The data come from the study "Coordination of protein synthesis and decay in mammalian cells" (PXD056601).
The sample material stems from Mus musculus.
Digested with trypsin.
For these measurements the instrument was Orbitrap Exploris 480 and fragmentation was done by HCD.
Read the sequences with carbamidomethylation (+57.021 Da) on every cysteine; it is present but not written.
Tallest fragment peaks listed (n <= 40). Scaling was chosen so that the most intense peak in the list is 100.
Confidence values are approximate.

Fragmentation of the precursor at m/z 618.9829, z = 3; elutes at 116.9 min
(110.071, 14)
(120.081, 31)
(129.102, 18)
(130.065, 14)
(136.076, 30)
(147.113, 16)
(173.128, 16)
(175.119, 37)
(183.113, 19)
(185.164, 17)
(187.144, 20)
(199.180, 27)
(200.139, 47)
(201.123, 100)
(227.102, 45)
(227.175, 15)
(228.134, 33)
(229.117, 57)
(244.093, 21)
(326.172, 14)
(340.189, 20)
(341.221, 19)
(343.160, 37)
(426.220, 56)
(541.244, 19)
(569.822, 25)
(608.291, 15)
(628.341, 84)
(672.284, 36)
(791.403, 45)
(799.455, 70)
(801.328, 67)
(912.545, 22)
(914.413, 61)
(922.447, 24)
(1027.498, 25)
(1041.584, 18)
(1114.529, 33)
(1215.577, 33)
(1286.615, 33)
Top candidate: VENLLATSLLEMDHNR
Posterior probability: 99%
Precursor mass error: -2.0 ppm | Bonds covered: 12 of 15 | From protein: Rho GTPase-activating protein 5 (Arhgap5, P97393) | Measured neutral mass: 1853.927 Da | Order taken from the database: V1-E2, H14-N15
Interpreted peaks: immonium H = 110.071, y1 = 175.119, internal LL-CO = 199.180, internal NL-CO = 200.139, a2 = 201.123, internal LL = 227.175, internal NL = 228.134, b2 = 229.117, internal EN = 244.093, b3 = 343.160, y3 = 426.220, y4 = 541.244, y10 2+ = 608.291, y5 = 672.284, y6 = 801.328, y7 = 914.413, y8 = 1027.498, y9 = 1114.529, y10 = 1215.577, y11 = 1286.615